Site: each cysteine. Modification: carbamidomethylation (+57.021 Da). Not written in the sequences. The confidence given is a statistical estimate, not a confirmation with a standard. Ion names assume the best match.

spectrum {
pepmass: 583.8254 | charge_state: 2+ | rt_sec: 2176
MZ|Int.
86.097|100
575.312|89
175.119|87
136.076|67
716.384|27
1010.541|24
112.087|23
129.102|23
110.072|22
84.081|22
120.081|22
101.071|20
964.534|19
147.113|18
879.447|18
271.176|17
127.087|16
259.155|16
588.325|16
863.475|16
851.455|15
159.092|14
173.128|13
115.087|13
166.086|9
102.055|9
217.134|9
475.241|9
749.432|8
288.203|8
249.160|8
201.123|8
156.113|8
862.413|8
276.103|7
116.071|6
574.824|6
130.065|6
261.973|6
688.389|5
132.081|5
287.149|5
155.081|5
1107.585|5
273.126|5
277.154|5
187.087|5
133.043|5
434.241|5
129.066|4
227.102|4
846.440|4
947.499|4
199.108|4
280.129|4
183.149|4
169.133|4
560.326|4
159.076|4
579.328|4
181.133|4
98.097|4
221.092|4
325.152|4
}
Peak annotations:
- y1 +R, 175.119
- y2 +L, 288.203
- y4 +QY, 579.328
- y6 +GL, 749.432
- y7 +N, 863.475
- y8 +F, 1010.541
- b4, 475.241
- b5 +L, 588.325
- b6 +Q, 716.384
- b7 +Y, 879.447
- y2-NH3, 271.176
- y3-NH3, 434.241
- y7-NH3, 846.440
- b2-NH3, 287.149
- b7-NH3, 862.413
- a6, 688.389
- a7, 851.455
- parent-H2O++, 574.824
- parent-NH3++, 575.312
- int(YL-CO), 249.160
- int(YL), 277.154
- imm. L/I, 86.097
- imm. Q, 101.071
- imm. R-NH3, 112.087
- imm. F, 120.081
- imm. Y, 136.076
Assignment: RFNGLQYLR
Assignment confidence: high
PTMs: none; Molecular formula: C53H83N17O13; Calculated mass: 1165.6356 Da; Backbone bonds with an ion: 8 of 8; Source protein: Lumican (LUM, A0A8C0SV20); Protein positions: 227-235; Protein's organism: Canis lupus; Neutral mass: 1165.636 Da; Stretches of unproven order: none

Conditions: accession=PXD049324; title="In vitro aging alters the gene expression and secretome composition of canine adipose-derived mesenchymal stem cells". The sample material stems from Canis lupus familiaris. Digestion enzyme: trypsin. Mass spectrometer: Q Exactive Plus.